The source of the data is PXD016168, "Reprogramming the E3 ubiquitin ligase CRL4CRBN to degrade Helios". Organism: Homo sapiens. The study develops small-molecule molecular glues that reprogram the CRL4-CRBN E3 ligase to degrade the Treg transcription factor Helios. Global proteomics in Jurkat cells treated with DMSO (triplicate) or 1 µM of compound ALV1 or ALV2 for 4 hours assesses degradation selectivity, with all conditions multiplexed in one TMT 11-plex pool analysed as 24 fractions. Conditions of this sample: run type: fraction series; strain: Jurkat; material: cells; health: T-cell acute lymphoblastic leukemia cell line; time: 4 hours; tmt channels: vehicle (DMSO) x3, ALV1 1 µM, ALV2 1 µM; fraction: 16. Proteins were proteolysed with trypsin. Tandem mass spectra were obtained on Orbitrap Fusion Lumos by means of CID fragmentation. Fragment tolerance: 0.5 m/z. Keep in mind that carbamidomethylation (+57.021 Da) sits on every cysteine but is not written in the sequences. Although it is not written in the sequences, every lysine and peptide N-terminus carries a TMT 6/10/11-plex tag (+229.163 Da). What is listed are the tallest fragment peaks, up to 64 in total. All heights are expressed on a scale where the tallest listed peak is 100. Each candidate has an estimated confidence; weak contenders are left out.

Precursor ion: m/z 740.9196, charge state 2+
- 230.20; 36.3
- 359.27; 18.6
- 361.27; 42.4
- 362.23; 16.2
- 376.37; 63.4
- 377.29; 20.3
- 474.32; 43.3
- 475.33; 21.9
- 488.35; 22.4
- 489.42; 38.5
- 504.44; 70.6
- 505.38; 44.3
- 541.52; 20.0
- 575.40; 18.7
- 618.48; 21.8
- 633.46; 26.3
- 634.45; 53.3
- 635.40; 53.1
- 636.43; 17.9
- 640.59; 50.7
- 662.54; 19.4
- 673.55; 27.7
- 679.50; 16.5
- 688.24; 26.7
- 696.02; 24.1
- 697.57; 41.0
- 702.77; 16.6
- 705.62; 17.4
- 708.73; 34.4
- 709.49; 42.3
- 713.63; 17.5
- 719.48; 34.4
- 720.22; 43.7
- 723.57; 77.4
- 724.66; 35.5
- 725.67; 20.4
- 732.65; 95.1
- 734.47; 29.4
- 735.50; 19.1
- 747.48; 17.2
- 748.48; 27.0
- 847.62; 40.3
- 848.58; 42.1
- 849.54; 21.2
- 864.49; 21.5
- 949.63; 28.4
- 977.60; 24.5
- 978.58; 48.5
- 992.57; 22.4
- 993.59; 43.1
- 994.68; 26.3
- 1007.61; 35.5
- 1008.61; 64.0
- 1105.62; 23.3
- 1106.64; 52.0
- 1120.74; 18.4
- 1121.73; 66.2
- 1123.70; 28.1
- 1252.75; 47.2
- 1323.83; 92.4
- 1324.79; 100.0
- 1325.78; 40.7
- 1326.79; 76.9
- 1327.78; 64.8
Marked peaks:
376.37  y1 +K
489.42  y2 +I
618.48  y3 +E
747.48  y4 +E
993.59  y6 +FV
359.27  b1 +E
488.35  b2 +E
734.47  b4 +FV
992.57  b6 +EE
1105.62  b7 +I
377.29  y1 M+1
994.68  y6 M+1
Candidates, best first: {"EEFVEEIK": "very likely"}
Molecular formula: C62[13C]8H111N11[15N]2O21
Precursor error: +1.3 ppm
Intensity explained: 14%
Taxon: Homo sapiens
Residues whose order the peaks leave open: F3-V4